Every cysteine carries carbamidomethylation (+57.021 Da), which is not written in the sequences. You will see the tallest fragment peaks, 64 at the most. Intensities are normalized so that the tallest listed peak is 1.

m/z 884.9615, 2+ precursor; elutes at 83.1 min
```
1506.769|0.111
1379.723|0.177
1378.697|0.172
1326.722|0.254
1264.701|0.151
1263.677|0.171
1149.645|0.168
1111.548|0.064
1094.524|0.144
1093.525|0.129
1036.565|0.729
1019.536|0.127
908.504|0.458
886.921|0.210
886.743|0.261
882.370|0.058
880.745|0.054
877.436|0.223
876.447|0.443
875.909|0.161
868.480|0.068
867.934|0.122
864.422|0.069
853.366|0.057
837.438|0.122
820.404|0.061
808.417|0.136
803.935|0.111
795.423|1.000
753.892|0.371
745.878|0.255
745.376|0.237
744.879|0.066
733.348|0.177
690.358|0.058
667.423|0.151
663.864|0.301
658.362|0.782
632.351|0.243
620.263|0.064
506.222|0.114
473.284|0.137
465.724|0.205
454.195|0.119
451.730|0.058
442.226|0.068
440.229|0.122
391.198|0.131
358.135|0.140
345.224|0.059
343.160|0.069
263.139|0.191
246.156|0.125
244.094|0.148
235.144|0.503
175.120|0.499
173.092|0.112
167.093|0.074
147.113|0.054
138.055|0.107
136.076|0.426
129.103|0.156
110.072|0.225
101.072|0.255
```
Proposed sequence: YVQDNIQLHGQQVAR [0.99]
Mods: none | Formula: C76H121N25O24 | Mass error: +3.9 ppm | Backbone bonds with an ion: 12 of 14 | From protein: Methionine synthase reductase (MTRR, Q9UBK8) | Protein's organism: Homo sapiens | Residues the ladder does not order: Y1-V2, G10-Q11
Peaks accounted for: 795.423: y7, 658.362: y6, 1036.565: y9, 235.144: a2, 175.120: y1, 908.504: y8, 876.447: parent-NH3 2+, 136.076: Imm-Y, 753.892: y13 2+, 101.072: Imm-Q, 745.878: y13-NH3 2+ iso1, 632.351: y11 2+, 745.376: y13-NH3 2+, 110.072: Imm-H, 263.139: b2, 733.348: b6, 1378.697: y12, 1263.677: y11, 1149.645: y10, 244.094: int QD, 1094.524: b9-NH3, 358.135: int QDN, 473.284: y4, 391.198: b3, 1093.525: b9-H2O, 1019.536: y9-NH3, 246.156: y2, 506.222: b4, 1506.769: y13, 343.160: int VQD, 744.879: y13-H2O 2+, 620.263: b5, 1111.548: b9, 345.224: y3

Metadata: The specimen is from Homo sapiens. Conditions of this sample: material: cells; extract: HLA class I bound peptides (immunoprecipitation); fraction: SCX fraction 2. Peptides were fragmented with HCD.